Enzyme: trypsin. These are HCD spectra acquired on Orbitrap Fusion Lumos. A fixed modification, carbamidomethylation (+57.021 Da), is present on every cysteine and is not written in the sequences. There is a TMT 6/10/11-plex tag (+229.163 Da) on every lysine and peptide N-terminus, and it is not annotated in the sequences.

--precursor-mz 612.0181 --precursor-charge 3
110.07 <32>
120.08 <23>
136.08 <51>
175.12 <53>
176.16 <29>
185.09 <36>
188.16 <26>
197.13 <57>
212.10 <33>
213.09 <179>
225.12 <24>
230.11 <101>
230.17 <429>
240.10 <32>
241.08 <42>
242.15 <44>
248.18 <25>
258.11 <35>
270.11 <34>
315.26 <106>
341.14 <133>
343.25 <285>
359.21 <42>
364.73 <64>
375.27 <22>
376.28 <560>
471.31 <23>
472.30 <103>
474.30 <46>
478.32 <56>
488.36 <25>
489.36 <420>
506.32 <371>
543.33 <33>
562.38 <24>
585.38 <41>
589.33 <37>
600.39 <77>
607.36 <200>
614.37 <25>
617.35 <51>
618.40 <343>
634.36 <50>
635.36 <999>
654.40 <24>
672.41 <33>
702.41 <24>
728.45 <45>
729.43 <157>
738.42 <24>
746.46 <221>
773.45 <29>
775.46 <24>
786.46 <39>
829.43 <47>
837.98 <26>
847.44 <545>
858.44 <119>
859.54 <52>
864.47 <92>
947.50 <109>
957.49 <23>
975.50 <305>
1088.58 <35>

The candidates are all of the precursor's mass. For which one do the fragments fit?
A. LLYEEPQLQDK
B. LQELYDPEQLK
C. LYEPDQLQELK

Chosen: C (LYEPDQLQELK). b and y ions that find a matching peak: 2 for A, 6 for B and 11 for C.

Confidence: 99%
Assignments: b3 = 635.36, y1 = 376.28, b5 = 847.44, intact tag = 230.17, y2 = 489.36, b2 = 506.32, y3 = 618.40, b6 = 975.50, b1 = 343.25, y4 = 746.46, a3 = 607.36, int(PD) = 213.09, y4-NH3 = 729.43, int(PDQ) = 341.14, a6 = 947.50, a1 = 315.26, int(QE-CO) = 230.11, y3-H2O = 600.39, y4-H2O++ = 364.73, a2 = 478.32, y5 = 859.54, immonium Y = 136.08, b3-H2O = 617.35, b5-H2O = 829.43, y4-H2O = 728.45, int(QL) = 242.15, int(PD-CO) = 185.09, int(QE) = 258.11, b7 = 1088.58, int(QE-H2O) = 240.10, b6-H2O = 957.49